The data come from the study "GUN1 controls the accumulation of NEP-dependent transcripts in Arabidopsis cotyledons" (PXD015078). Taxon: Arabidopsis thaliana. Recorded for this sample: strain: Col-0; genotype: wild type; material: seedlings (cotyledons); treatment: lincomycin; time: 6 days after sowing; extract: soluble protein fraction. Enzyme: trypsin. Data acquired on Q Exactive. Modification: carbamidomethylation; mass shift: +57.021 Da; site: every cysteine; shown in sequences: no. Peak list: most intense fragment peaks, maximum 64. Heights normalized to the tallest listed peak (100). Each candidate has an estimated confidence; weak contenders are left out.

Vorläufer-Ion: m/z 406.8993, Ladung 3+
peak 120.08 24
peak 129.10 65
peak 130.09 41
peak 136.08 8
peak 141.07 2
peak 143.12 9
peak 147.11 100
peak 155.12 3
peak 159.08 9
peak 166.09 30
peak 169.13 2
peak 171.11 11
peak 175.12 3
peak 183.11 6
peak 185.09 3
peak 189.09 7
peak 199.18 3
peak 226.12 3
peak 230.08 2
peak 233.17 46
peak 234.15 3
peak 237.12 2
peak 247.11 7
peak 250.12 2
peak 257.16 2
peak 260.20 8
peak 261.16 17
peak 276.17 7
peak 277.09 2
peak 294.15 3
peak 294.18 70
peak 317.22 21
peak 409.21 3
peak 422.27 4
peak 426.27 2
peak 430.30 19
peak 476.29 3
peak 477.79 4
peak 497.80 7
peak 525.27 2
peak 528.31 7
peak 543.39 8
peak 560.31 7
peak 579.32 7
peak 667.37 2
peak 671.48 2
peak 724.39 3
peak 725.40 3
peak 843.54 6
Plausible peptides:
  VM[+15.9949]EGDKIIGLK (confidence 0.99)
Elemental formula: C53H95N13O17S | Error: +5.8 ppm | Intensity explained: 50% | Bonds covered: 9 of 10 | Measured neutral mass: 1217.676 Da | Order taken from the database: G4-D5
Fragment ions:
147.11: y1
260.20: y2
317.22: y3
430.30: y4
543.39: y5
671.48: y6
843.54: y8
422.27: y8²⁺
560.31: y10²⁺
247.11: b2
129.10: y1-H2O
130.09: y1-NH3
477.79: y9-H2O²⁺
528.31: y10-CH4SO²⁺
183.11: b2-CH4SO